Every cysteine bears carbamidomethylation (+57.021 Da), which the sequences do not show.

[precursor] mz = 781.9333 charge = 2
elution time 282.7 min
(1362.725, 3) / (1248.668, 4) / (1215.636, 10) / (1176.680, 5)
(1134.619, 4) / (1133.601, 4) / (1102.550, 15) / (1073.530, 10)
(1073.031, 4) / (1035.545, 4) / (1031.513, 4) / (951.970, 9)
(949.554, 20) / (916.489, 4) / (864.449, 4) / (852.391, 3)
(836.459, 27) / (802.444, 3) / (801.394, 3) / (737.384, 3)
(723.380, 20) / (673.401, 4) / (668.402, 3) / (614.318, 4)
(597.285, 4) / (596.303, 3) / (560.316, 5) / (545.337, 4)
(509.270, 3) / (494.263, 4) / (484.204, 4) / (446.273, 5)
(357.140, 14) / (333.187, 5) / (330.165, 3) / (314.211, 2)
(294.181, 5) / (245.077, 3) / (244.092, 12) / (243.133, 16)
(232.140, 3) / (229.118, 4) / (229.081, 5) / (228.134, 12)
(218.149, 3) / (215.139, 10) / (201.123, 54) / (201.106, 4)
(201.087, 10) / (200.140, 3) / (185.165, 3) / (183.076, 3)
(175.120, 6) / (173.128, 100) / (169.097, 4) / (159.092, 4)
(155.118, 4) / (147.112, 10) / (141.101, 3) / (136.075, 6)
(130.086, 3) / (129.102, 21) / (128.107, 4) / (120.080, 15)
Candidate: SLADNLILYQVTGR
Certainty: 99%
Precursor error: +3.6 ppm
Share of listed intensity explained: 51%
Bonds covered: 9 of 13
Protein match: Mannosyl-oligosaccharide glucosidase (TRIADDRAFT_19077, B3RIA9)
Position in protein: 211-224
Observed mass: 1561.852 Da
Interpreted peaks: 136.075 imm. Y, 173.128 a2, 175.120 y1, 200.140 internal NL-CO, 201.123 b2, 228.134 internal NL, 232.140 y2, 333.187 y3, 484.204 b5-NH3, 560.316 y5, 596.303 b6-H2O, 597.285 b6-NH3, 614.318 b6, 723.380 y6, 836.459 y7, 949.554 y8, 1176.680 y10, 1362.725 y12

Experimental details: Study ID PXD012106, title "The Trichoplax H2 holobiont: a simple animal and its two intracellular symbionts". Sample source (organism): Trichoplax sp. H2. Sample details: material: whole animals. Protease for the digest: trypsin. Fragmentation by HCD; spectra measured on Q Exactive.